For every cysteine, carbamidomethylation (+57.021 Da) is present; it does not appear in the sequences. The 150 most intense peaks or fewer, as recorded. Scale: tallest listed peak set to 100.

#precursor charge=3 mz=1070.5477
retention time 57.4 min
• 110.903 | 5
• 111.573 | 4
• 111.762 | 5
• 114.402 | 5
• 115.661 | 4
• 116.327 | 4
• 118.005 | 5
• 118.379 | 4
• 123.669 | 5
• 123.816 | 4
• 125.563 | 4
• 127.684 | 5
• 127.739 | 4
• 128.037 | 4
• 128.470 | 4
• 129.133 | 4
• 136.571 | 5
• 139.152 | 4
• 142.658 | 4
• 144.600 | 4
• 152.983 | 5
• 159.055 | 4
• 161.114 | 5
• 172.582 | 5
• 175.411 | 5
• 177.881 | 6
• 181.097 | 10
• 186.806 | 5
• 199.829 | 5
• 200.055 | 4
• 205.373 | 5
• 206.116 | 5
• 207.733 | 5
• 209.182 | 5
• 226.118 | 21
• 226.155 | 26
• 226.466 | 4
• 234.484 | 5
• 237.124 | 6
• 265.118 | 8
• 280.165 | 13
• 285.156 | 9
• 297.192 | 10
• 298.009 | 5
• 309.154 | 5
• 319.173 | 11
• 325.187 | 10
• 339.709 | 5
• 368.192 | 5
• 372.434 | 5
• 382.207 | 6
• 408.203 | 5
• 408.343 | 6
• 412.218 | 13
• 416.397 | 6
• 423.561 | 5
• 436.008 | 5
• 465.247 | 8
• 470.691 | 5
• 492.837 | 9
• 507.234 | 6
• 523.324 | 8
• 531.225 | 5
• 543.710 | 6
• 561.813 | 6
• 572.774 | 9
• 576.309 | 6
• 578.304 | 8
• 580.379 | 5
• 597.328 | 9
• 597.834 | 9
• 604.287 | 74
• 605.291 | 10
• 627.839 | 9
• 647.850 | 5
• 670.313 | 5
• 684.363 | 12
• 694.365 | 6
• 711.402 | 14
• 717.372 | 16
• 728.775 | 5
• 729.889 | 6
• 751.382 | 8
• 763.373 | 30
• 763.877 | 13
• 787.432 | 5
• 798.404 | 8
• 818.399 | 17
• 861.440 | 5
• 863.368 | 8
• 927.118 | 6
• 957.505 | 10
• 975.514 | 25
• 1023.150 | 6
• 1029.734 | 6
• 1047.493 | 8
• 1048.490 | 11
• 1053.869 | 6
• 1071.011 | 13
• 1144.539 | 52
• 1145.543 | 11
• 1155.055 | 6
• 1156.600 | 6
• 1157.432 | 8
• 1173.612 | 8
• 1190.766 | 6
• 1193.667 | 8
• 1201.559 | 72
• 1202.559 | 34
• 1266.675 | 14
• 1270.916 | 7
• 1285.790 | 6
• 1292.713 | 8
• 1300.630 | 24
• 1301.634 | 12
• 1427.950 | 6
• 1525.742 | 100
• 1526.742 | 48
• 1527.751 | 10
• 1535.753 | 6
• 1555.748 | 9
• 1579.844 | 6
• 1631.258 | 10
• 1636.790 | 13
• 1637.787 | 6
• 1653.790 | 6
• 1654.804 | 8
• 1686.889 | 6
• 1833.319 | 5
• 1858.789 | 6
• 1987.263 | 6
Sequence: YTPKPTVSTPTVNAVQPGAVGPSNELPGMSGR, strong, 90%
Modified residues: none | Error: +0.8 ppm | Matched intensity: 56% | Backbone bonds with an ion: 14 of 31 | Species: Homo sapiens
Ion assignments:
1525.742 y16
604.287 y6
1201.559 y12
1144.539 y11
1526.742 y16 iso1
1202.559 y12 iso1
763.373 y16^2+
226.155 internal PK
975.514 b9
1300.630 y13
226.118 internal QP
818.399 y17-H2O^2+
717.372 y7
763.877 y16^2+ iso1
412.218 internal PTVN
1301.634 y13 iso1
1145.543 y11 iso1
319.173 y3
605.291 y6 iso1
325.187 internal VQP
1527.751 y16 iso2
957.505 b9-H2O
285.156 b5-H2O^2+
572.774 y11^2+
627.839 b12-H2O^2+
523.324 internal PKPTV
1173.612 b11
1654.804 y17 iso1
578.304 b11-H2O^2+
1047.493 y10
265.118 b2
382.207 internal VQPG
237.124 a2
507.234 y5
1653.790 y17
787.432 b7

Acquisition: Taxonomy: Homo sapiens. Sample details: clinical group: histologically normal; time: adult; material: colon; extract: basic reversed-phase peptide fractionation; method: basic reversed-phase fractionation, LTQ Orbitrap Elite; fraction: 13. Fragmentation: HCD.